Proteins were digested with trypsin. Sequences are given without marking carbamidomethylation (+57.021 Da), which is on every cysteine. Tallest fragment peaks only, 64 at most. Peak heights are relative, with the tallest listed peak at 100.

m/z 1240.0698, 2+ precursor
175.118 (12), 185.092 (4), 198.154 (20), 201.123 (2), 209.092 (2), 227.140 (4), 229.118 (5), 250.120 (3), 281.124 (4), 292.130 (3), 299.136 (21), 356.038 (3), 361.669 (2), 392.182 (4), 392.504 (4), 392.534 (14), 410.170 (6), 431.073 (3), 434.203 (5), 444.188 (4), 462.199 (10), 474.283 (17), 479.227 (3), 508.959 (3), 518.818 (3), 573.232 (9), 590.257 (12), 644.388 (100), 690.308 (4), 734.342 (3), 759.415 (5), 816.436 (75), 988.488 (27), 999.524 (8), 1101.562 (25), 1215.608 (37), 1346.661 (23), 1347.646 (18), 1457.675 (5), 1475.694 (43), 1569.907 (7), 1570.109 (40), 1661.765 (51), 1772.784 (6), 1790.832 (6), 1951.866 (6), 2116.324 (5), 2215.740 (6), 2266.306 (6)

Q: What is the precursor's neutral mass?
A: Result 2478.125 Da; calc: (m/z − 1.00728) × 2.

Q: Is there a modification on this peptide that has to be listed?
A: The answer is yes: deamidation on N16.

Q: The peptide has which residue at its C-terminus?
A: R = arginine.

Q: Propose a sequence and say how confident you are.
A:
* VEPSNYQWEMNLGDGN(+0.98)GIWIR 99%

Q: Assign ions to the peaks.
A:
* 175.118 = y1
* 185.092 = internal-PS
* 201.123 = a2
* 229.118 = b2
* 281.124 = internal-PSN-H2O
* 292.130 = internal-YQ
* 299.136 = internal-PSN
* 444.188 = internal-QWE
* 462.199 = internal-PSNY
* 474.283 = y3
* 590.257 = internal-PSNYQ
* 644.388 = y5
* 690.308 = b6
* 759.415 = y6
* 816.436 = y7
* 988.488 = y9
* 1101.562 = y10
* 1215.608 = y11
* 1346.661 = y12
* 1457.675 = y13-H2O
* 1475.694 = y13
* 1661.765 = y14
* 1772.784 = y15-NH3

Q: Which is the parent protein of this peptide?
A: Basement membrane-specific heparan sulfate proteoglycan core protein (A0A5K4F322), residues 6489 to 6509 (not unique: other genes encoding it, 1).